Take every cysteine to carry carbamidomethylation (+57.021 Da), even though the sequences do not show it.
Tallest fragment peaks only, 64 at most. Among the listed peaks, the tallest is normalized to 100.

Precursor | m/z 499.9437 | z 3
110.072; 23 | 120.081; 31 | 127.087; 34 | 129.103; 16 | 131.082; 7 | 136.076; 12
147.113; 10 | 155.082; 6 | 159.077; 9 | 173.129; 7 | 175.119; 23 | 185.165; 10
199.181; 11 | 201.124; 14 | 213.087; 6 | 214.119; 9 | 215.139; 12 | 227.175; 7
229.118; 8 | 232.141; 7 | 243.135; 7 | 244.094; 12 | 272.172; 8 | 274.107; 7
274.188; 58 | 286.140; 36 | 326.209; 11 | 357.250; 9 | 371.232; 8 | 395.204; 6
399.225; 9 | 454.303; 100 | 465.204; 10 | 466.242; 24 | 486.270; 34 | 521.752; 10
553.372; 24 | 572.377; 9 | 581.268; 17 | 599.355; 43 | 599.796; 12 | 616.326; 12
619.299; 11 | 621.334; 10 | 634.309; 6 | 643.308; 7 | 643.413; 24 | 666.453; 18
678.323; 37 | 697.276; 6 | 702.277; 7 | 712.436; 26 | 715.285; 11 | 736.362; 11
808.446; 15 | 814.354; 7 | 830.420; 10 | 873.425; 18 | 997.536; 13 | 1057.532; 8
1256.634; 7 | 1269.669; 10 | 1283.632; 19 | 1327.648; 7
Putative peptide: ASGTDEATVLVPPIK (0.90)
PTMs: none | Monoisotopic mass: 1496.8086 Da | Precursor mass error: +0.4 ppm | Residues the ladder does not order: A1-S2, G3-V9, P13-I14
Fragment matches: 454.303: y4 | 553.372: y5 | 666.453: y6 | 129.103: y1-H2O | 715.285: b8-H2O | 147.113: y1 | 357.250: y3 | 159.077: b2 | 131.082: a2 | 814.354: b9-H2O

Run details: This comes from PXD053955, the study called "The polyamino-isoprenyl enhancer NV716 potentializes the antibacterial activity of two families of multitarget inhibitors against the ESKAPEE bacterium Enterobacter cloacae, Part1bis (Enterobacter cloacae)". The origin of the sample is Enterobacter cloacae. The sample: strain: ATCC 23355; material: cell lysate; extract: streptavidin enrichment of click-labelled proteins. The proteins had been digested by trypsin. Which instrument? Q Exactive Plus. Charge deconvolution was applied to those fragments whose charge was readable.